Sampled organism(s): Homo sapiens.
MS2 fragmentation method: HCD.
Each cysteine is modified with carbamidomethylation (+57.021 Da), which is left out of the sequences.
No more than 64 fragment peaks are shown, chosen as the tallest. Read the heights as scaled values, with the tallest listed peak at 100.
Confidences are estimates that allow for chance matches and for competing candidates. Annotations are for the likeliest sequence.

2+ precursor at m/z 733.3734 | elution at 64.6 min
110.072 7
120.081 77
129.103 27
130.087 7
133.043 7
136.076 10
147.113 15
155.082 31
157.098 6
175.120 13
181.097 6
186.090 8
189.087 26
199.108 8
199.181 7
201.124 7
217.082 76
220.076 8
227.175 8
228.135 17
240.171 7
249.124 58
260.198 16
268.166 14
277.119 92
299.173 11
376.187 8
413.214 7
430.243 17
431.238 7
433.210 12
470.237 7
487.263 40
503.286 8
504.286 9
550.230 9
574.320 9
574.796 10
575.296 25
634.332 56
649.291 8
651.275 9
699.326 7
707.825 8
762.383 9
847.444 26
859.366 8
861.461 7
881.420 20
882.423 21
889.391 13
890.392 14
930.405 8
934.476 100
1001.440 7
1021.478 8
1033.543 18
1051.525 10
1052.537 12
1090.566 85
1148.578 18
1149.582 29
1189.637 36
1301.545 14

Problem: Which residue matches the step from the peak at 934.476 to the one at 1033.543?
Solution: A difference of 99.067 is observed; it matches valine (V), residue mass 99.068.

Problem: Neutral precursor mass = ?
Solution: Using (m/z − 1.00728) × 2, the mass is 1464.732 Da.

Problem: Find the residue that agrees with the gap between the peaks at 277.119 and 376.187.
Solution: Gap of 99.068 observed, consistent with residue mass 99.068 for valine (V).

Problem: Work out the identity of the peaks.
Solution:
- 175.120: y1 +R
- 430.243: y4 +PGT
- 487.263: y5 +G
- 634.332: y6 +F
- 847.444: y8 +NV
- 934.476: y9 +S
- 1033.543: y10 +V
- 1090.566: y11 +G
- 1189.637: y12 +V
- 277.119: b2 +FE
- 376.187: b3 +V
- 433.210: b4 +G
- 413.214: y4-NH3
- 470.237: y5-NH3
- 249.124: a2
- 129.103: internal VG-CO
- 155.082: internal GP
- 157.098: internal VG
- 120.081: imm. F

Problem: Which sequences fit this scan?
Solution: FEVGVSNVFGPGTR
Confidence: confident

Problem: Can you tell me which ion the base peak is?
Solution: Assignment for m/z 934.476: y9, i.e. the last 9 residues (SNVFGPGTR), charge 1+.

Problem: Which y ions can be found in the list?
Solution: y1, y4, y5, y6, y8, y9, y10, y11 and y12.